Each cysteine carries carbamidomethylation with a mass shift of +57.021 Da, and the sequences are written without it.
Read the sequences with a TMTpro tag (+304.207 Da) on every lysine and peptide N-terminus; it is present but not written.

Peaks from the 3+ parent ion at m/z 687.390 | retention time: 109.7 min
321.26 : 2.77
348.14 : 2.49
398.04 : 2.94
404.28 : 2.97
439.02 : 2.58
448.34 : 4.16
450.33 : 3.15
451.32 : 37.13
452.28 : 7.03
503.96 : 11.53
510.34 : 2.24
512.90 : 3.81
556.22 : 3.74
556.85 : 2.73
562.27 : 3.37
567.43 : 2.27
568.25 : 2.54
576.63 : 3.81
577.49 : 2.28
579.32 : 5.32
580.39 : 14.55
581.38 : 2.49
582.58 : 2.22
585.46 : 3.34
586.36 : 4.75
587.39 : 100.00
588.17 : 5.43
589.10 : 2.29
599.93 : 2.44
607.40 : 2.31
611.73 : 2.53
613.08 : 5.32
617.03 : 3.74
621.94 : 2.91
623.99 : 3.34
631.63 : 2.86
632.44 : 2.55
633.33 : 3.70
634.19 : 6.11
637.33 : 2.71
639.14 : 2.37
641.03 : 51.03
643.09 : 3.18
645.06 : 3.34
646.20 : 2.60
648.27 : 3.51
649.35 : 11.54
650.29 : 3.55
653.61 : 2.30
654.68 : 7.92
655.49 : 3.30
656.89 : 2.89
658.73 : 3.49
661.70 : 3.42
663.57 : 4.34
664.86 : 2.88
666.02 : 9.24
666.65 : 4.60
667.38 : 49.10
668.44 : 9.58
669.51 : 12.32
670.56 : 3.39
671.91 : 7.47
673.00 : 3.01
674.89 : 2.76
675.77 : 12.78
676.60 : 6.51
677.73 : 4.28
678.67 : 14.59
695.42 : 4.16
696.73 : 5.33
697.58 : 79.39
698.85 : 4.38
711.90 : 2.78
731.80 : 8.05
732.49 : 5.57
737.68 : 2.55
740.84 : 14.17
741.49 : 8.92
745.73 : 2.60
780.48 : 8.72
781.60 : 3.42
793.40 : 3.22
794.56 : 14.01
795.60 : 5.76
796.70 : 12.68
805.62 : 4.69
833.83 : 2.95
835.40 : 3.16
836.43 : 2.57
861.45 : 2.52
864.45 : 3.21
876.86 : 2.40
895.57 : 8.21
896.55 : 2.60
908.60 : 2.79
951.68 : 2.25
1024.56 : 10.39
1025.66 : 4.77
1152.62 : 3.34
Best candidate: VYQVTEQQISEK, confident
PTMs: only the fixed ones
Molecular formula: C79[13C]14H152N18[15N]4O29
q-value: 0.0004
Taxon: Homo sapiens
Observed mass: 2059.148 Da
Order taken from the database: none
Identified fragments:
697.58,b9 2+
641.03,b8 2+
667.38,y3
451.32,y1
580.39,y2
740.84,b10 2+
794.56,b4
796.70,b11-H2O 2+
649.35,y3-H2O
503.96,b6-H2O 2+
1024.56,b6
668.44,y3 13C
780.48,y4
895.57,b5
452.28,y1 13C
795.60,b4 13C
1025.66,b6 13C
695.42,b3
650.29,y3-H2O 13C
781.60,y4 13C
1152.62,b7
404.28,b1
908.60,y5
896.55,b5 13C
581.38,y2 13C
567.43,b2

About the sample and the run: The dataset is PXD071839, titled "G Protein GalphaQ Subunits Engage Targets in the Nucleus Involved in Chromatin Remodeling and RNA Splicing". Taxonomy: Homo sapiens. The digesting enzyme was trypsin. MS instrument: Orbitrap Fusion | fragmentation: CID. MS2 resolution: low (0.5 m/z tolerance).